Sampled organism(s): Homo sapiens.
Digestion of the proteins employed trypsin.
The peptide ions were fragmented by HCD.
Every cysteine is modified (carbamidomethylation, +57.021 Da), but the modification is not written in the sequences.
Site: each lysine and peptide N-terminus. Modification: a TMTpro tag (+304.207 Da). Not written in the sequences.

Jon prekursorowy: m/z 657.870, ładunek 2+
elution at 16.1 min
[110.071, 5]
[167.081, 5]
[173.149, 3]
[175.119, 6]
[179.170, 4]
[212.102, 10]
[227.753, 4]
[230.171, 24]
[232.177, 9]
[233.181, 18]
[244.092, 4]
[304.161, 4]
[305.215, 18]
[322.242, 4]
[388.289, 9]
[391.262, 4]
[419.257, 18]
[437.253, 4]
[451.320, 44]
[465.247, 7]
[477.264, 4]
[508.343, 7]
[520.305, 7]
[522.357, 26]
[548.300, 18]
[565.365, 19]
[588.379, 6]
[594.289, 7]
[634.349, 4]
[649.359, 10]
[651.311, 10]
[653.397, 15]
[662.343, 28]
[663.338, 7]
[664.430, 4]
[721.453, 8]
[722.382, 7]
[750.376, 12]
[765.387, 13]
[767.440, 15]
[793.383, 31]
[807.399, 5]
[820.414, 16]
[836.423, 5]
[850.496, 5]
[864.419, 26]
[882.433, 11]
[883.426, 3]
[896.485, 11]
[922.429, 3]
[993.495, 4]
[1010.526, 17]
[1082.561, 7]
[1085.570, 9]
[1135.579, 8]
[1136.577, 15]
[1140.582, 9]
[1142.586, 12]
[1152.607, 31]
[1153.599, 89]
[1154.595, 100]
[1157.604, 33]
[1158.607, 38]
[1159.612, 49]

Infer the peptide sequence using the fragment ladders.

The 2+ precursor at m/z 657.870 corresponds to a neutral mass of 1313.725 Da.

In the y series, reading runs from the C-terminus and begins at water plus a proton (19.018):
y1 451.320: +432.302 = K(+304.21)
y2 508.343: +57.023 = G
y3 565.365: +57.022 = G
y4 664.430: +99.065 = V
y5 721.453: +57.023 = G
y6 850.496: +129.043 = E
Delta (MH+ - last y): 464.24 = C(+57.02) with the terminal +304.21

b ladder, starting at 1.007 for a proton, read from the N-terminus:
b1 465.247: +464.240 = C(+57.02) with the terminal +304.21
b2 594.289: +129.042 = E
b3 651.311: +57.022 = G
b4 750.376: +99.065 = V
b5 807.399: +57.023 = G
b6 864.419: +57.020 = G
Taking water and the last b ion from MH+ leaves 432.30 = K(+304.21)

The peptide that matches is CEGVGGK, with a calculated mass of 1313.726 Da.

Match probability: 0.99
Explained peaks: 451.32 (y(1)); 864.42 (b(6)); 565.37 (y(3)); 305.22 (tag ion); 750.38 (b(4)); 651.31 (b(3)); 649.36 (prec-NH3^2); 721.45 (y(5)); 594.29 (b(2)); 508.34 (y(2)); 722.38 (a(4)); 465.25 (b(1)); 850.50 (y(6)); 836.42 (a(6)); 807.40 (b(5)); 437.25 (a(1)); 664.43 (y(4))